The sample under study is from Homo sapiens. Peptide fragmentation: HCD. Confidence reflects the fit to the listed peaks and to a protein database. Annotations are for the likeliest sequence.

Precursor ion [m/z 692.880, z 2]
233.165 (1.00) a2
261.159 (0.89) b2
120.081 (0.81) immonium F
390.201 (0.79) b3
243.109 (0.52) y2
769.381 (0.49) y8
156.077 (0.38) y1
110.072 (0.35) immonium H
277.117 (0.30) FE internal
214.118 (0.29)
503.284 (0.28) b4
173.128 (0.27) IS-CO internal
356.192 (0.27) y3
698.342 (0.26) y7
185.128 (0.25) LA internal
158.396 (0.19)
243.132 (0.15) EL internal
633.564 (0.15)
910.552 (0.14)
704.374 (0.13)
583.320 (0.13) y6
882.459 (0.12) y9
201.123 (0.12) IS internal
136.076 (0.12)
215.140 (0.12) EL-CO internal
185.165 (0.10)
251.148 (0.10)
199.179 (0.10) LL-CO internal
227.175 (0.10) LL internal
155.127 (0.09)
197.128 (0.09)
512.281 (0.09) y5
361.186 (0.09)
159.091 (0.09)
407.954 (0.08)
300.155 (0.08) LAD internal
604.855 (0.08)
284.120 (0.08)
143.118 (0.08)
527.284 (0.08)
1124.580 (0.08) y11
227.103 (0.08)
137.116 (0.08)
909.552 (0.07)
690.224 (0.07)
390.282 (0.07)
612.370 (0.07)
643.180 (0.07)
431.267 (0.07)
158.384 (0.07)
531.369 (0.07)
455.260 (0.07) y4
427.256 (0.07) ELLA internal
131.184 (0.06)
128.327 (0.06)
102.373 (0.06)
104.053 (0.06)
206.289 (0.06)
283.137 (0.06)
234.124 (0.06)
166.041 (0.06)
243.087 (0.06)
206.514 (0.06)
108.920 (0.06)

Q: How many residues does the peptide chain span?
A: It contains 13 residues.

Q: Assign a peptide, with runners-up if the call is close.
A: {"IFELLADAGVISH": 0.99}